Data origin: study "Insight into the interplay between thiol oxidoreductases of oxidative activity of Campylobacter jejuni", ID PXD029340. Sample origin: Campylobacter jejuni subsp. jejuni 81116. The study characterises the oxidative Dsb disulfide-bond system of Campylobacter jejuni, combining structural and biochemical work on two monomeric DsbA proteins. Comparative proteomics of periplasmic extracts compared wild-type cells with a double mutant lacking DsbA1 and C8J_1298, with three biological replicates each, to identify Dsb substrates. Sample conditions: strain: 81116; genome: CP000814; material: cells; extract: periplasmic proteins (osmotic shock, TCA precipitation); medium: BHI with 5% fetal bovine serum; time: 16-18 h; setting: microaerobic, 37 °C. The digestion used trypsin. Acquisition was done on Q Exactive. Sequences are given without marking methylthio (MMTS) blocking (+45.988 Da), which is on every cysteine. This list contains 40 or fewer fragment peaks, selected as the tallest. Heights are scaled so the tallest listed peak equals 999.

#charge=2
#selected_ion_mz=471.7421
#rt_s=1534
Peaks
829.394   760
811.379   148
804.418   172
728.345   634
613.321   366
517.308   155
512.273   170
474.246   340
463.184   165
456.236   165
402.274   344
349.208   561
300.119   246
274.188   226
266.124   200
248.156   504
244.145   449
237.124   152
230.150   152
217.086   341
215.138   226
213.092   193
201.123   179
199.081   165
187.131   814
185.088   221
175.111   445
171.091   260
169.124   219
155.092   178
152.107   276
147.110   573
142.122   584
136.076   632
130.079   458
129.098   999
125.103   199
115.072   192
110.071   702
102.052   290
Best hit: LTDTYTTK
Assignment confidence: very high
Calculated monoisotopic mass: 941.4706 Da
Matched intensity: 34%
Bond coverage: 7 of 7
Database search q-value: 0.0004
From protein: Ribosome-recycling factor (frr, A8FK24)
Stretches of unproven order: none
Assigned peaks: 147.110 y1+ | 248.156 y2+ | 349.208 y3+ | 512.273 y4+ | 613.321 y5+ | 728.345 y6+ | 829.394 y7+ | 215.138 b2+ | 230.150 y2-H2O+ | 811.379 y7-H2O+ | 136.076 Y immonium